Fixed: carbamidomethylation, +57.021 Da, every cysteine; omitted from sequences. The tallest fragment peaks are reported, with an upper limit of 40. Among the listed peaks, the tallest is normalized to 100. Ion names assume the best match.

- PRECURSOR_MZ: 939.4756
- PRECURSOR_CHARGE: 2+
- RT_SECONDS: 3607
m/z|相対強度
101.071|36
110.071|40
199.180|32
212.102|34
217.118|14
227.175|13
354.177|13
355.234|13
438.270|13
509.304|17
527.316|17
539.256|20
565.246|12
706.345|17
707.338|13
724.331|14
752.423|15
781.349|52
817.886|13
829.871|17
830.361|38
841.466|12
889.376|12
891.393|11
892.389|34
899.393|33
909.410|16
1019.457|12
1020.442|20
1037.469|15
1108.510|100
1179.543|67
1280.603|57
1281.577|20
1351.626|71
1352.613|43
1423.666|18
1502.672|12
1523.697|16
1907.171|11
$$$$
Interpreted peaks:
y2	217.118
y3	354.177
y5	539.256
y7	724.331
y8	781.349
y9	909.410
y10	1037.469
y11	1108.510
y12	1179.543
y13	1280.603
y14	1351.626
y16	1523.697
b2	227.175
b3	355.234
b5	527.316
b9	841.466
y9-H2O	891.393
y9-NH3	892.389
y10-H2O	1019.457
y10-NH3	1020.442
y17-NH3²⁺	817.886
b4-H2O	438.270
b5-H2O	509.304
b8-H2O	752.423
a2	199.180
imm. Q	101.071
imm. H	110.071
Call: LLQTAATAAQQGGQANHPT
Certainty: high, 99%
Not ruled out: none found
Mods: none; Molecular formula: C78H128N26O28; Neutral mass: 1876.937 Da

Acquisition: This sample is of Homo sapiens origin. Experimental condition: material: cultured cells; method: SILAC triplex (light, medium, heavy), Q Exactive HCD DDA; mixed cell types: embryonic stem cells, embryonic stem cell-derived MSC, bone marrow-derived MSC; extract: cytosolic protein fraction; fraction: 8. Ions fragmented via HCD.